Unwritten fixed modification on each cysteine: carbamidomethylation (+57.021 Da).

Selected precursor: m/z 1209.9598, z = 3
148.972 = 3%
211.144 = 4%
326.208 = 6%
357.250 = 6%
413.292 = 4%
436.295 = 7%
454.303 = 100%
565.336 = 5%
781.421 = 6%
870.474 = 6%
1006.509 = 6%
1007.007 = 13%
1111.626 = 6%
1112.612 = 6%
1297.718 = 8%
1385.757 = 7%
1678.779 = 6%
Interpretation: VADPIERPSPPVNLNASEQTQSSVQLTWEPPLK (confidence 60%)
Measured neutral mass: 3626.858 Da
Ions assigned: 211.144 [internal PI]; 357.250 [y3]; 436.295 [y4-H2O]; 454.303 [y4]; 565.336 [y5-H2O]; 781.421 [b7]; 870.474 [y7]; 1006.509 [y18-NH3^2]; 1007.007 [y18-NH3^2+i]; 1111.626 [y9]; 1297.718 [y11]

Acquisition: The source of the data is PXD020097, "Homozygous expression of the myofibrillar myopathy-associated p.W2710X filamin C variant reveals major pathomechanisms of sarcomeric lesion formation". The biological material was derived from Mus musculus. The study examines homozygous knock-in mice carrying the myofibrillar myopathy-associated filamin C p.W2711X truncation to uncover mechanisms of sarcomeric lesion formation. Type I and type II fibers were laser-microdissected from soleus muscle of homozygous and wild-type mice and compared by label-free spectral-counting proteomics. Conditions of this sample: material: soleus muscle fiber sarcoplasm, laser-microdissected; extract: tryptic digest. Enzyme: trypsin. Instrument for these spectra: Q Exactive.